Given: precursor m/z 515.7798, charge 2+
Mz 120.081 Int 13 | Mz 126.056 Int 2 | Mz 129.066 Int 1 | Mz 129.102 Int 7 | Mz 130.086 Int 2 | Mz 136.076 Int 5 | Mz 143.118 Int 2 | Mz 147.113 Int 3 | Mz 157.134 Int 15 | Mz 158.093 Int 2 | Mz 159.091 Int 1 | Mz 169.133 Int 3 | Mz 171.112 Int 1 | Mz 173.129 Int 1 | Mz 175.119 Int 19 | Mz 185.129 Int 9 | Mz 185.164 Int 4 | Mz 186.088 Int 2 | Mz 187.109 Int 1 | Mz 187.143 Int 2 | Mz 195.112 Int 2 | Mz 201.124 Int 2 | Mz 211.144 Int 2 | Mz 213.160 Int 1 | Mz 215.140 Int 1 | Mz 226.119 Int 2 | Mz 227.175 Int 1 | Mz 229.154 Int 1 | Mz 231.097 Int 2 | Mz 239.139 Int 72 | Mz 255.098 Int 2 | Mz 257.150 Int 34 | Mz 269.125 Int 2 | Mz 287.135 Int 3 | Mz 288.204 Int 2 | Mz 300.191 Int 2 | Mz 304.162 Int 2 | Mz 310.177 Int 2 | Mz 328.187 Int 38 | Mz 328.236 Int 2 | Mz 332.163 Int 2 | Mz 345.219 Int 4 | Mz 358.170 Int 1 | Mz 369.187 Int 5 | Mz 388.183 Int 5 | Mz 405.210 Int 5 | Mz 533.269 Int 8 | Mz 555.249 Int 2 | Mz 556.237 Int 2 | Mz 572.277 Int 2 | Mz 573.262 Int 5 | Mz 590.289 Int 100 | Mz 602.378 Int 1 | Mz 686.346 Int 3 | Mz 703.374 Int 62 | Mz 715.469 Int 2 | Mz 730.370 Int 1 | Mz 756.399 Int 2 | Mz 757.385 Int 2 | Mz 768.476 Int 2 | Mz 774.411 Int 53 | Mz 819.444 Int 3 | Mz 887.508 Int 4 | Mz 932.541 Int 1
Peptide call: [Acetyl]-TIAIGQTER (confidence 99%)
PTMs: acetylation on the N-terminus
Calculated monoisotopic mass: 1029.5455 Da
Mass error: -0.4 ppm
Bonds covered: 7 of 8
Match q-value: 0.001
Observed mass: 1029.545 Da
Peak annotations:
Mz 120.081 Int 13 "unassigned" | Mz 126.056 Int 2 "unassigned" | Mz 129.066 Int 1 "unassigned" | Mz 129.102 Int 7 "unassigned" | Mz 130.086 Int 2 "unassigned" | Mz 136.076 Int 5 "unassigned" | Mz 143.118 Int 2 "int. IG-CO" | Mz 147.113 Int 3 "unassigned" | Mz 157.134 Int 15 "int. IA-CO" | Mz 158.093 Int 2 "y1-NH3+" | Mz 159.091 Int 1 "unassigned" | Mz 169.133 Int 3 "unassigned" | Mz 171.112 Int 1 "int. IG" | Mz 173.129 Int 1 "unassigned" | Mz 175.119 Int 19 "y1+" | Mz 185.129 Int 9 "int. IA" | Mz 185.164 Int 4 "unassigned" | Mz 186.088 Int 2 "int. GQ" | Mz 187.109 Int 1 "unassigned" | Mz 187.143 Int 2 "unassigned" | Mz 195.112 Int 2 "unassigned" | Mz 201.124 Int 2 "unassigned" | Mz 211.144 Int 2 "unassigned" | Mz 213.160 Int 1 "unassigned" | Mz 215.140 Int 1 "unassigned" | Mz 226.119 Int 2 "unassigned" | Mz 227.175 Int 1 "unassigned" | Mz 229.154 Int 1 "a2+" | Mz 231.097 Int 2 "int. TE" | Mz 239.139 Int 72 "b2-H2O+" | Mz 255.098 Int 2 "unassigned" | Mz 257.150 Int 34 "b2+" | Mz 269.125 Int 2 "unassigned" | Mz 287.135 Int 3 "y2-NH3+" | Mz 288.204 Int 2 "unassigned" | Mz 300.191 Int 2 "a3+" | Mz 304.162 Int 2 "y2+" | Mz 310.177 Int 2 "b3-H2O+" | Mz 328.187 Int 38 "b3+" | Mz 328.236 Int 2 "unassigned" | Mz 332.163 Int 2 "unassigned" | Mz 345.219 Int 4 "unassigned" | Mz 358.170 Int 1 "unassigned" | Mz 369.187 Int 5 "unassigned" | Mz 388.183 Int 5 "y3-NH3+" | Mz 405.210 Int 5 "y3+" | Mz 533.269 Int 8 "y4+" | Mz 555.249 Int 2 "unassigned" | Mz 556.237 Int 2 "unassigned" | Mz 572.277 Int 2 "y5-H2O+" | Mz 573.262 Int 5 "y5-NH3+" | Mz 590.289 Int 100 "y5+" | Mz 602.378 Int 1 "unassigned" | Mz 686.346 Int 3 "y6-NH3+" | Mz 703.374 Int 62 "y6+" | Mz 715.469 Int 2 "unassigned" | Mz 730.370 Int 1 "unassigned" | Mz 756.399 Int 2 "y7-H2O+" | Mz 757.385 Int 2 "y7-NH3+" | Mz 768.476 Int 2 "unassigned" | Mz 774.411 Int 53 "y7+" | Mz 819.444 Int 3 "unassigned" | Mz 887.508 Int 4 "unassigned" | Mz 932.541 Int 1 "unassigned"

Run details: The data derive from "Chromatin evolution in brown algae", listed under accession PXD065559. The sample: organism: Undaria pinnatifida; medium: Provasoli enriched seawater; extract: acid-extracted histones, in-gel trypsin digest; method: Orbitrap Astral, data-dependent acquisition. Protease: trypsin. These are HCD spectra.